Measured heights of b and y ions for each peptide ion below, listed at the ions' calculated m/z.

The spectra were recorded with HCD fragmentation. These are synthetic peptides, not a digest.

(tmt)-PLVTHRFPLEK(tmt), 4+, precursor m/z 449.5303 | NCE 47
#1 311.866 : 600 [b6^3]
#2 327.223 : 1000 [b1]
#3 376.276 : 4199 [y1]
#4 389.245 : 200 [b5^2]
#5 440.307 : 9999 [b2]
#6 467.295 : 2099 [b6^2]
#7 505.318 : 3200 [y2]
#8 509.816 : 300 [y6^2]
#9 539.375 : 2099 [b3]
#10 540.829 : 100 [b7^2]
#11 578.345 : 400 [y7^2]
#12 618.402 : 700 [y3]
#13 628.869 : 200 [y8^2]
#14 640.423 : 900 [b4]
#15 715.455 : 1000 [y4]
#16 777.482 : 300 [b5]
#17 862.524 : 400 [y5]

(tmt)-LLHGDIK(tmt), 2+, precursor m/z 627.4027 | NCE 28
#1 343.254 : 6201 [b1]
#2 376.276 : 2199 [y1]
#3 399.737 : 900 [y5^2]
#4 456.279 : 700 [y6^2]
#5 456.338 : 6801 [b2]
#6 489.360 : 9999 [y2]
#7 593.397 : 3798 [b3]
#8 604.387 : 1000 [y3]
#9 650.419 : 800 [b4]
#10 661.408 : 5698 [y4]
#11 765.446 : 7997 [b5]
#12 798.467 : 6498 [y5]
#13 878.530 : 900 [b6]
#14 911.551 : 4199 [y6]

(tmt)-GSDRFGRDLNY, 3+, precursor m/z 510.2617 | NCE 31
#1 182.081 : 2895 [y1]
#2 287.192 : 263 [b1]
#3 296.124 : 527 [y2]
#4 323.180 : 3685 [b4^2]
#5 396.714 : 263 [b5^2]
#6 425.224 : 527 [b6^2]
#7 489.251 : 8425 [b3]
#8 503.275 : 527 [b7^2]
#9 520.767 : 9478 [y8^2]
#10 560.788 : 1579 [b8^2]
#11 617.331 : 9999 [b9^2]
#12 621.797 : 263 [y10^2]
#13 674.352 : 1053 [b10^2]
#14 737.358 : 1053 [y6]
#15 884.426 : 3949 [y7]

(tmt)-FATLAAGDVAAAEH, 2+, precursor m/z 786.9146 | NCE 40
#1 156.077 : 9999 [y1]
#2 285.119 : 1000 [y2]
#3 356.156 : 900 [y3]
#4 377.239 : 1999 [b1]
#5 427.194 : 600 [y4]
#6 448.276 : 2099 [b2]
#7 498.231 : 300 [y5]
#8 549.323 : 3501 [b3]
#9 662.407 : 3501 [b4]
#10 733.445 : 4099 [b5]
#11 804.482 : 1100 [b6]
#12 861.503 : 500 [b7]
#13 976.530 : 4899 [b8]
#14 1075.599 : 600 [b9]
#15 1146.636 : 500 [b10]
#16 1217.673 : 200 [b11]

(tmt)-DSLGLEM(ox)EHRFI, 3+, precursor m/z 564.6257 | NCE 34
#1 132.102 : 200 [y1]
#2 279.170 : 400 [y2]
#3 286.669 : 1100 [y4^2]
#4 345.197 : 2099 [b1]
#5 351.190 : 200 [y5^2]
#6 424.708 : 900 [y6^2]
#7 432.229 : 1800 [b2]
#8 435.271 : 1500 [y3]
#9 489.229 : 500 [y7^2]
#10 545.313 : 1700 [b3]
#11 572.330 : 3200 [y4]
#12 574.282 : 100 [y9^2]
#13 602.335 : 9999 [b4]
#14 629.303 : 200 [b9^2]
#15 701.373 : 1600 [y5]
#16 715.419 : 3501 [b5]
#17 844.461 : 1600 [b6]
#18 848.408 : 800 [y6]
#19 977.451 : 400 [y7]
#20 991.497 : 100 [b7]
#21 1120.539 : 100 [b8]

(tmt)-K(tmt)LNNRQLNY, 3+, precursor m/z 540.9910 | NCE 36
#1 182.081 : 3092 [y1]
#2 294.218 : 3818 [b1^2]
#3 296.124 : 1091 [y2]
#4 350.760 : 1818 [b2^2]
#5 407.781 : 3092 [b3^2]
#6 464.803 : 3635 [b4^2]
#7 542.853 : 9999 [b5^2]
#8 587.428 : 727 [b1]
#9 606.883 : 2182 [b6^2]
#10 663.424 : 2726 [b7^2]
#11 693.368 : 727 [y5]
#12 720.446 : 4001 [b8^2]
#13 807.411 : 1272 [y6]
#14 921.454 : 2363 [y7]
#15 1034.538 : 3272 [y8]